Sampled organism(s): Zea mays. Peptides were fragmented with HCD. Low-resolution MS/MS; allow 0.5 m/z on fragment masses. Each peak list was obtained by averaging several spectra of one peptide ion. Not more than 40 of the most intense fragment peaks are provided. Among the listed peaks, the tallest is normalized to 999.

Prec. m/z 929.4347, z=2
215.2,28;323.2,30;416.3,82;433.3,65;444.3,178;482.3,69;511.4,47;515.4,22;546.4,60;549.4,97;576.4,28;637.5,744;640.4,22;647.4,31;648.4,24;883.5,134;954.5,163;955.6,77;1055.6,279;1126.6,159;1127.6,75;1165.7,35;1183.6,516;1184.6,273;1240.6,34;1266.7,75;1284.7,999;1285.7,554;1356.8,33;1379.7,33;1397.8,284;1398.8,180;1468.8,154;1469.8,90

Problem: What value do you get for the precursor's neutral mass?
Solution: That works out to 1856.855 Da: (m/z − 1.00728) × 2.

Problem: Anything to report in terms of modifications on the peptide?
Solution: Yes. The peptide carries the following: oxidation on M4.

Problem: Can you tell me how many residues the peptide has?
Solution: 18 residues long.

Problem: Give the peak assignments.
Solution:
637.5  y5
883.5  y7 +MD
954.5  y8 +A
1055.6  y9 +T
1126.6  y10 +A
1183.6  y11 +G
1284.7  y12 +T
1397.8  y13 +I
1468.8  y14 +A
549.4  y4-NH3
1165.7  y11-H2O
1266.7  y12-H2O
1379.7  y13-H2O
444.3  b5-NH3
215.2  a3
433.3  a5
546.4  a6
647.4  a7
955.6  y8 13C
1127.6  y10 13C
1184.6  y11 13C
1285.7  y12 13C
1398.8  y13 13C
1469.8  y14 13C

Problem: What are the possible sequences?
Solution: GANM[+15.9949]AITGATAMDAPFFR 0.99

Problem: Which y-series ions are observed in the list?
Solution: y5, y7, y8, y9, y10, y11, y12, y13 and y14.